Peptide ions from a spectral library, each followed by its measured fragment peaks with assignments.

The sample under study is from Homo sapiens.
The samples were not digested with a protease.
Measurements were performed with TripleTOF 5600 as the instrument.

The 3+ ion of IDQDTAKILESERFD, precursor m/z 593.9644
- 201.132	0.39
- 227.179	0.34
- 425.135	0.30
- 442.149	0.31
- 533.259	0.74
- 533.268	0.53
- 533.282	0.80
- 533.292	0.43
- 566.261	0.33 (y4)
- 599.231	0.34
- 646.351	0.53
- 646.366	0.40
- 653.274	0.43
- 653.285	0.72 (y5)
- 653.299	0.55
- 653.314	0.43
- 654.842	0.27 (y11(2+))
- 679.186	0.38
- 712.351	0.61 (y12(2+))
- 733.356	0.27
- 733.370	0.56
- 733.388	0.72
- 733.397	0.83
- 745.268	0.28
- 763.321	0.40
- 763.329	0.33
- 776.390	0.51 (y13(2+))
- 776.401	0.45
- 776.413	0.34
- 776.422	0.28
- 782.292	0.34
- 782.314	0.62
- 782.325	0.39
- 782.333	0.84 (y6)
- 782.342	0.45
- 833.887	0.46 (y14(2+))
- 833.931	0.40
- 895.398	0.40
- 895.412	0.86 (y7)
- 895.426	0.80
- 895.437	0.63
- 895.445	0.29
- 895.462	0.46
- 1008.471	0.47
- 1008.479	0.41
- 1008.491	0.59
- 1008.507	1.00 (y8)
- 1046.492	0.27
- 1136.612	0.42 (y9)
- 1308.704	0.37 (y11)
- 1423.674	0.57
- 1533.753	0.71 (y13-H2O)
- 1551.730	0.32
- 1551.753	0.33 (y13)
- 1663.702	0.29
- 1666.739	0.49
- 1666.787	0.27 (y14)
- 1666.814	1.00
- 1778.837	0.86
- 1778.903	0.63
- 1778.946	0.54
- 1779.033	0.37
- 1917.919	0.48
- 2498.738	0.27
Chance of being right: 99%

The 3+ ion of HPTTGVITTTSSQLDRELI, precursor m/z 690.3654
- 110.072	0.24 (imm. H)
- 129.102	0.42
- 175.111	0.23
- 235.121	0.98 (b2)
- 235.129	0.52
- 487.255	0.25
- 565.318	0.22
- 575.289	0.22 (b6-H2O)
- 593.287	0.31
- 593.303	0.43 (b6)
- 593.310	0.31
- 593.320	0.71
- 597.308	0.19
- 627.340	0.19 (y5-H2O)
- 645.345	0.38
- 645.358	0.60 (y5)
- 706.365	0.26
- 706.381	0.32 (b7)
- 706.396	0.74
- 706.405	0.39
- 706.414	0.32
- 729.344	0.24
- 758.409	0.23
- 758.421	0.39
- 758.439	0.20 (y6)
- 758.458	0.37
- 788.361	0.24
- 789.412	0.33
- 789.423	0.43 (b8-H2O)
- 789.439	0.20
- 807.415	0.19
- 816.372	0.30
- 848.428	0.20 (b16(2+))
- 872.460	0.27
- 886.482	0.26 (y7)
- 886.519	0.34
- 890.476	0.60 (b9-H2O)
- 903.950	0.24 (b17-H2O(2+))
- 903.969	0.21
- 911.478	0.24
- 912.941	0.72
- 912.961	1.00 (b17(2+))
- 912.979	0.55
- 960.503	0.28 (b18-H2O(2+))
- 973.481	0.21
- 973.513	0.84
- 973.549	0.39 (y8)
- 973.564	0.28
- 973.574	0.21
- 991.541	0.21
- 1059.628	0.25
- 1060.543	0.43
- 1060.553	0.32
- 1060.562	0.40 (y9)
- 1060.586	0.54
- 1160.592	0.21
- 1262.660	0.22 (y11)
- 1806.877	0.46 (b17-H2O)
- 1824.838	0.23
- 1824.984	0.50
- 1936.969	0.49
- 1936.990	0.68
- 1937.027	0.63
- 1937.939	0.26
Chance of being right: 99%